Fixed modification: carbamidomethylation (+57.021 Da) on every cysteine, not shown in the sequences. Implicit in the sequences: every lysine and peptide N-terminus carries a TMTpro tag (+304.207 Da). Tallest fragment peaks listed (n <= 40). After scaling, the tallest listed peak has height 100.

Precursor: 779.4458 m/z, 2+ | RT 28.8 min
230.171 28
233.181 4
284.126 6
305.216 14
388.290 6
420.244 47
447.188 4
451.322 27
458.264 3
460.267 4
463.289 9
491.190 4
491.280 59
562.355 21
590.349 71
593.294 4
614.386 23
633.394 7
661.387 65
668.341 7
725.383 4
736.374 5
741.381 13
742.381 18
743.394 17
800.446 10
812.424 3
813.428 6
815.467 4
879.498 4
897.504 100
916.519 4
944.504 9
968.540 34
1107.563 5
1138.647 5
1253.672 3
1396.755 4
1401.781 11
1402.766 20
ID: DAVAPGEYK
ID confidence: 0.99
Chemical formula: C58[13C]14H114N12[15N]4O21
Theoretical neutral mass: 1556.8696 Da
Matched intensity: 76%
Protein: Membrane-associated phosphatidylinositol transfer protein 1 (Pitpnm1, O35954)
Species: Mus musculus
Annotation: 284.126 -> PGE internal; 305.216 -> tag ion; 420.244 -> b(1); 447.188 -> PGEY internal; 451.322 -> y(1); 463.289 -> a(2); 491.280 -> b(2); 562.355 -> a(3); 590.349 -> b(3); 614.386 -> y(2); 633.394 -> a(4); 661.387 -> b(4); 800.446 -> y(4); 815.467 -> b(6); 879.498 -> y(5)-H2O; 897.504 -> y(5); 944.504 -> b(7); 968.540 -> y(6); 1107.563 -> b(8); 1138.647 -> y(8)

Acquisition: Sampled organism(s): Mus musculus. Experimental condition: material: medial prefrontal cortex. Peptides were generated by digestion with trypsin. The instrument used was Orbitrap Fusion Lumos.